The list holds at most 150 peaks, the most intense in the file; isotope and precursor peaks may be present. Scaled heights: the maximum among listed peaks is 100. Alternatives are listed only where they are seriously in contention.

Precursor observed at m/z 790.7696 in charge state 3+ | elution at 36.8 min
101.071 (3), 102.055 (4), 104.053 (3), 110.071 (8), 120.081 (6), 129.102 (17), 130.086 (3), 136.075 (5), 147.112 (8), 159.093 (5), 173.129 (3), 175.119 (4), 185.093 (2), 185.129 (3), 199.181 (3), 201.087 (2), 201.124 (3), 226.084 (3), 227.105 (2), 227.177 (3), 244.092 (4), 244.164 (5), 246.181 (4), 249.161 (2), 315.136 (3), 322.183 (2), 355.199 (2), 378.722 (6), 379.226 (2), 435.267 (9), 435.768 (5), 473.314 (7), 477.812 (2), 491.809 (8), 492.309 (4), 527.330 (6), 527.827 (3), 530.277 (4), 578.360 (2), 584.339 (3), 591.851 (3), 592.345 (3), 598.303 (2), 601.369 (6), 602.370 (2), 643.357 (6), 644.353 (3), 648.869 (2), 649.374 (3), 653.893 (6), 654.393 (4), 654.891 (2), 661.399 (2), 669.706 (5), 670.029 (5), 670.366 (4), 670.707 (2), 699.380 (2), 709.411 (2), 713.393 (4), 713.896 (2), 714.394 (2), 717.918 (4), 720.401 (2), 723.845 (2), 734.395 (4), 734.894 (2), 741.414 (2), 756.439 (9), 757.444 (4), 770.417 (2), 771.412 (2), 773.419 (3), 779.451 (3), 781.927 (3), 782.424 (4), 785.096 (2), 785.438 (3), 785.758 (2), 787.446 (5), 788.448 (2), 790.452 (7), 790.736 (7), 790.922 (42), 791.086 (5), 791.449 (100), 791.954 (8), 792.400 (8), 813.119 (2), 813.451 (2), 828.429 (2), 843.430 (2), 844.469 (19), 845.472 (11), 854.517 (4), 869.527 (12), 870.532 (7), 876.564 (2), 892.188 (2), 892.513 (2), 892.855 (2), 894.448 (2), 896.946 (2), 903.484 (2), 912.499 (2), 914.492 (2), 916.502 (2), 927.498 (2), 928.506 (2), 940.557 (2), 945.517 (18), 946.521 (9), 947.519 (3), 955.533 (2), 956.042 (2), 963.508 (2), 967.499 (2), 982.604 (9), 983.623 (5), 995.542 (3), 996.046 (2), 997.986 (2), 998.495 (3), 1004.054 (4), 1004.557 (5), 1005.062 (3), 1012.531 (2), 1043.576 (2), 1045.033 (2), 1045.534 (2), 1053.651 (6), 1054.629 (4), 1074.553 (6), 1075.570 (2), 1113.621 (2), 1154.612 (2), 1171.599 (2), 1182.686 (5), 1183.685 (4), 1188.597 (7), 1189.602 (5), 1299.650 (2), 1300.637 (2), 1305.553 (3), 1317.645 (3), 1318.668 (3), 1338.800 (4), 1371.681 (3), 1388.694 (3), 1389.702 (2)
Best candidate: KYTHLLLLAENETGWQNLVK
Estimated confidence: very high
Mods: none
Calculated mass: 2369.2743 Da
Precursor error: +5.3 ppm
Explained intensity: 47%
Bonds covered: 15 of 19
Neutral mass: 2369.287 Da
Order not shown by the fragments: K1-H4, N17-L18
Fragment matches:
y1+ 147.112
y2+ 246.181
y4+ 473.314
y5+ 601.369
y6+ 787.446
y7+ 844.469
y8+ 945.517
y9+ 1074.553
y10+ 1188.597
y11+ 1317.645
y12+ 1388.694
b4+ 530.277
b5+ 643.357
b5++ 322.183
b6+ 756.439
b6++ 378.722
b7+ 869.527
b7++ 435.267
b8+ 982.604
b8++ 491.809
b9+ 1053.651
b9++ 527.330
b10+ 1182.686
b10++ 591.851
b11++ 648.869
b12++ 713.393
y1-H2O+ 129.102
y1-NH3+ 130.086
y5-NH3+ 584.339
y6-NH3+ 770.417
y8-H2O+ 927.498
y11-H2O+ 1299.650
y11-NH3+ 1300.637
y12-NH3+ 1371.681
y16-NH3++ 912.499
b17-NH3++ 997.986
precursor-NH3+++ 785.096
LA internal 185.129
LL-CO internal 199.181
AE internal 201.087
EN-H2O internal 226.084
LL internal 227.177
EN internal 244.092
Imm-Q 101.071
Imm-E 102.055
Imm-H 110.071
Imm-Y 136.075
Imm-W 159.093
b6++ isotope 379.226
b7++ isotope 435.768
b8++ isotope 492.309
b9++ isotope 527.827
y5+ isotope 602.370
b11++ isotope 649.374
b12++ isotope 713.896
b12++ 2nd isotope 714.394
b6+ isotope 757.444
precursor-NH3+++ isotope 785.438
y6+ isotope 788.448
y7+ isotope 845.472
b7+ isotope 870.532
y8-H2O+ isotope 928.506
y8+ isotope 946.521
y8+ 2nd isotope 947.519
b17-NH3++ isotope 998.495
b10+ isotope 1183.685
y10+ isotope 1189.602
y12+ isotope 1389.702

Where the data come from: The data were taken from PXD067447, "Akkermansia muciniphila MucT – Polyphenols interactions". Sample from Akkermansia muciniphila ATCC BAA-835. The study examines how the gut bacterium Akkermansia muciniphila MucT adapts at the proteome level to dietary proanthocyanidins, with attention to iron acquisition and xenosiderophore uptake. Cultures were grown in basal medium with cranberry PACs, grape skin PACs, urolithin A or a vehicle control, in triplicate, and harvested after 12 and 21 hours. Sample details: strain: MucT (ATCC BAA-835); material: cells; medium: basal medium; treatment: vehicle control; time: 21 h. Proteins were cut into peptides with trypsin. Measured on Orbitrap Exploris 480 (HCD).